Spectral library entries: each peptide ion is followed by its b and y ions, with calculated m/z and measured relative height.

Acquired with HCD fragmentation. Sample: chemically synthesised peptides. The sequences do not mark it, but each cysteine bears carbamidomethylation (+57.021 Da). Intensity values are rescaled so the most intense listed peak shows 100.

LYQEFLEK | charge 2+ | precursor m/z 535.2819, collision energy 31
(147.113, 47) = y1
(276.155, 7) = y2
(277.155, 16) = b2
(389.239, 16) = y3
(478.740, 11) = y7++
(536.308, 20) = y4
(665.350, 34) = y5
(793.409, 100) = y6
(794.408, 27) = b6
(956.472, 45) = y7

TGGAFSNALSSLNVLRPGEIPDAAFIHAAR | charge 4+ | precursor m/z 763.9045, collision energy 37
(159.076, 28) = b2
(175.119, 19) = y1
(216.098, 100) = b3
(227.630, 20) = y4++
(246.156, 7) = y2
(284.172, 6) = y5++
(287.135, 44) = b4
(317.193, 21) = y3
(357.706, 9) = y6++
(393.224, 7) = y7++
(428.743, 10) = y8++
(434.203, 9) = b5
(454.252, 57) = y4
(521.235, 3) = b6
(534.783, 32) = y10++
(567.336, 41) = y5
(635.278, 3) = b7
(706.315, 11) = b8
(714.405, 40) = y6
(716.396, 2) = y20+++
(732.883, 2) = y14++
(785.442, 24) = y7
(810.934, 12) = y15++
(819.400, 2) = b9
(856.479, 47) = y8
(867.476, 30) = y16++
(917.010, 19) = y17++
(936.484, 2) = b19++
(936.487, 2) = b28+++
(965.514, 6) = y28+++
(971.506, 23) = y9
(974.032, 51) = y18++
(1030.574, 23) = y19++
(1068.558, 58) = y10
(1074.090, 43) = y20++
(1117.606, 86) = y21++
(1174.148, 22) = y22++
(1181.643, 6) = y11
(1209.666, 9) = y23++
(1266.688, 5) = y24++
(1310.204, 2) = y25++
(1310.685, 5) = y12
(1464.759, 14) = y14
(1588.844, 2) = b16

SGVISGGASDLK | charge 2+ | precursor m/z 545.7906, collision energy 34
(145.061, 6) = b2
(147.113, 6) = y1
(244.129, 62) = b3
(260.197, 19) = y2
(357.213, 4) = b4
(375.224, 6) = y3
(424.230, 1) = y9++
(444.245, 3) = b5
(462.256, 8) = y4
(533.293, 3) = y5
(590.314, 10) = y6
(629.325, 2) = b8
(647.336, 40) = y7
(716.357, 5) = b9
(734.368, 100) = y8
(847.452, 46) = y9
(946.520, 1) = y10
(1003.542, 1) = y11

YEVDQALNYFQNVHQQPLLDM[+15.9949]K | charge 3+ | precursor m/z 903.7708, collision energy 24
(147.113, 17) = y1
(293.113, 86) = b2
(294.148, 26) = y2
(392.182, 20) = b3
(669.845, 21) = y11++
(706.304, 14) = b6
(733.875, 19) = y12++
(807.409, 38) = y13++
(888.941, 40) = y14++
(945.962, 70) = y15++
(1002.504, 100) = y16++
(1038.023, 38) = y17++
(1102.052, 23) = y18++
(1151.069, 21) = b19++
(1159.565, 67) = y19++
(1209.099, 89) = y20++

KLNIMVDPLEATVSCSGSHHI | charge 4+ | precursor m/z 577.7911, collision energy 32
(132.102, 35) = y1
(136.078, 22) = y3+++
(242.186, 9) = b2
(269.161, 17) = y2
(300.681, 4) = b5++
(319.156, 2) = y6++
(356.229, 3) = b3
(399.172, 8) = y7++
(406.220, 5) = y3
(407.728, 5) = b7++
(442.688, 25) = y8++
(456.255, 19) = b8++
(469.313, 34) = b4
(492.222, 10) = y9++
(493.252, 3) = y4
(498.905, 16) = y14+++
(542.746, 14) = y10++
(550.273, 19) = y5
(577.318, 100) = b10++
(600.354, 36) = b5
(637.305, 30) = y6
(642.786, 26) = y12++
(747.854, 22) = y14++
(814.449, 67) = b7
(884.368, 50) = y8
(911.502, 10) = b8
(983.436, 13) = y9
(1024.586, 7) = b9
(1084.484, 10) = y10
(1155.521, 5) = y11
(1284.564, 3) = y12

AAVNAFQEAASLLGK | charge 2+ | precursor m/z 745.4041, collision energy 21
(143.081, 12) = b2
(147.113, 19) = y1
(204.134, 79) = y2
(242.150, 38) = b3
(317.218, 22) = y3
(427.230, 55) = b5
(430.302, 18) = y4
(517.334, 28) = y5
(532.293, 15) = y10++
(574.298, 25) = b6
(624.833, 68) = y12++
(659.409, 19) = y7
(674.367, 72) = y13++
(788.451, 41) = y8
(916.510, 72) = y9
(1063.578, 100) = y10
(1134.615, 49) = y11
(1248.658, 49) = y12
(1286.674, 22) = b13

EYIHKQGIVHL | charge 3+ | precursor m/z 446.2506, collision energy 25
(132.102, 27) = y1
(269.161, 23) = y2
(293.113, 10) = b2
(333.700, 3) = y6++
(368.229, 11) = y3
(397.748, 38) = y7++
(466.277, 100) = y8++
(481.313, 3) = y4
(522.819, 68) = y9++
(538.335, 27) = y5
(543.256, 3) = b4
(603.325, 24) = b10++
(604.351, 19) = y10++
(666.393, 8) = y6
(671.351, 4) = b5
(794.488, 10) = y7